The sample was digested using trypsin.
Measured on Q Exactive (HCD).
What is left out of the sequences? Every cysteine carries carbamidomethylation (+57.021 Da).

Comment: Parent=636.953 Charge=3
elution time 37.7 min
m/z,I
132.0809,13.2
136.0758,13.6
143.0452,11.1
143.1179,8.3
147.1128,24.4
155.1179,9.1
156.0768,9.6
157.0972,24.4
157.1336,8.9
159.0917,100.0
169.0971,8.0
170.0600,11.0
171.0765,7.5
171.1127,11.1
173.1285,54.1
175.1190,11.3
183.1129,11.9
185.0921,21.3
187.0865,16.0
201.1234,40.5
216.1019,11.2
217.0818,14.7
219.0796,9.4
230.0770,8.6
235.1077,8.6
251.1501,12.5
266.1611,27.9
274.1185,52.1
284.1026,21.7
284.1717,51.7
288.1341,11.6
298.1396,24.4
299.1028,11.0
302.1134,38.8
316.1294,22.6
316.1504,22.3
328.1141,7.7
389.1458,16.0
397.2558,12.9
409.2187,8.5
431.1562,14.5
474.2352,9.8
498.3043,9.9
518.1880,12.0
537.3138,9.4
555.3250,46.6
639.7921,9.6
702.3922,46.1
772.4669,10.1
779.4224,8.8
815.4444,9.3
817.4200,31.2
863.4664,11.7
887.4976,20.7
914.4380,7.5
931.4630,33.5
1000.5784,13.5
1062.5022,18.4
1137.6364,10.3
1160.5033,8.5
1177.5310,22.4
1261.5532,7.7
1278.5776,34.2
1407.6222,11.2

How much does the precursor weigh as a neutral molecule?
1907.837 Da, calculated as (m/z − 1.00728) × 3.

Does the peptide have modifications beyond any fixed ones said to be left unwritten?
None to report.

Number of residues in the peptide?
16 residues in total.

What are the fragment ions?
y1	147.11
Imm-W	159.09
a2	173.13
b2-H2O	183.11
b2	201.12
internal TD	217.08
internal ND	230.08
internal LH	251.15
y2-H2O	266.16
internal DW-CO	274.12
y2	284.17
internal WE-CO	288.13
b3-H2O	298.14
internal DW	302.11
internal WE	316.13
b3	316.15
internal SDW	389.15
y3	397.26
internal GTLH	409.22
internal DWE	431.16
y4	498.30
internal SDWE	518.19
y5-H2O	537.31
y5	555.33
y11 2+	639.79
y6	702.39
y7	817.42
y8-NH3	914.44
y8	931.46
y9	1062.50
y10-NH3	1160.50
y10	1177.53
y11-NH3	1261.55
y11	1278.58
y12	1407.62

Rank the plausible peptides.
LSDWETDMNDFGTLHK
P(correct): 99%

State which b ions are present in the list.
b2 and b3.

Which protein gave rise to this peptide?
TonB-dependent iron-siderophore receptor (VSAL_I0137, B6EP95), residues 458 to 473.

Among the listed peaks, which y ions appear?
y1, y2, y3, y4, y5, y6, y7, y8, y9, y10, y11 and y12.